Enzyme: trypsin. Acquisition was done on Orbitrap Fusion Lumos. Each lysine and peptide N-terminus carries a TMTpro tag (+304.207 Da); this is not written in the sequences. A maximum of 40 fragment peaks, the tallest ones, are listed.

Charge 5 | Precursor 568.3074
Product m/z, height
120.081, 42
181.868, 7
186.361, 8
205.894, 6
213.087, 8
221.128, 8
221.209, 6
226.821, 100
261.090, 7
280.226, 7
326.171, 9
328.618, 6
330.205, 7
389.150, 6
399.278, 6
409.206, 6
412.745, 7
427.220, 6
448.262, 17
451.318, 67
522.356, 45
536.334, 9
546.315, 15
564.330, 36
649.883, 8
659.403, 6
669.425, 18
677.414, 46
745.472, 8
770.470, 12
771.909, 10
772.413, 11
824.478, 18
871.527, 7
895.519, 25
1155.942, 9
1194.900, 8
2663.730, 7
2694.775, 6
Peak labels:
451.32 y1
522.36 y2
669.43 y3
770.47 y4
871.53 y5
564.33 b3
677.41 b4
824.48 b5
895.52 b6
546.32 b3-H2O
659.40 b4-H2O
536.33 a3
213.09 int(PD)
261.09 int(ME)
326.17 int(PDL)
389.15 int(MEQ)
427.22 int(PDLT)
120.08 F immonium
Candidate: TGTLFAMEQMGVAPDLTTFAK
Confidence: highly likely, 90%
Other possibilities: none
Mods: only the fixed ones; Molecular formula: C115[13C]14H207N25[15N]4O37S2; Theoretical neutral mass: 2836.5000 Da; Precursor mass error: +0.2 ppm; Intensity explained: 60%; Precursor neutral mass: 2836.501 Da